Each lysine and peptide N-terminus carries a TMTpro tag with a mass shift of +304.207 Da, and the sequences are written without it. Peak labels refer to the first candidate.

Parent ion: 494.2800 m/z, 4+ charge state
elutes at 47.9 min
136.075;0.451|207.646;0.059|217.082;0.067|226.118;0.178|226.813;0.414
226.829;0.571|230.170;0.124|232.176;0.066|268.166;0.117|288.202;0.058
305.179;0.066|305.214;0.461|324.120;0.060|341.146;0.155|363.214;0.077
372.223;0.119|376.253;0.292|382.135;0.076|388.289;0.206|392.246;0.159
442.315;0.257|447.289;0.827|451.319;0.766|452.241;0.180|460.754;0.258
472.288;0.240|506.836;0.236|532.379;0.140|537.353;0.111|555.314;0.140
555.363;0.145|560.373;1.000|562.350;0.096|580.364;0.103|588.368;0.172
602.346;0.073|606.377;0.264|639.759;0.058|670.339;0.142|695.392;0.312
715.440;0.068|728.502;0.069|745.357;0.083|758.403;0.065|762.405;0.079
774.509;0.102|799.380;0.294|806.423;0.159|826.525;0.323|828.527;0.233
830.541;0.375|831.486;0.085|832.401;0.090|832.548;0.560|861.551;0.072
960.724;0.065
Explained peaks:
y1 451.319
y2++ 442.315
y3++ 506.836
y4++ 588.368
b1 392.246
b2 555.314
b3 670.339
b4 799.380
b7++ 762.405
imm. Y 136.075
cleaved tag 305.214
Best candidate: SYDEYEKK (0.99)
Calculated monoisotopic mass: 1973.0927 Da; Backbone bonds with an ion: 7 of 7; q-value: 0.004; Protein match: Putative lipoprotein (Bd0275, Q6MR26); Protein positions: 123-130; Species: Bdellovibrio bacteriovorus; Residues whose order the peaks leave open: none

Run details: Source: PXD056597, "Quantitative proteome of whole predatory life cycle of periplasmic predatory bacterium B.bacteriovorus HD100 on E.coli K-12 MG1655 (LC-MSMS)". The sample analysed here came from Bdellovibrio bacteriovorus HD100. Recorded for this sample: strain: HD100 and K-12 MG1655; material: cell pellet; genotype: wild type; medium: Ca/HEPES buffer. The digesting enzyme was trypsin. The data come from Orbitrap Fusion Lumos.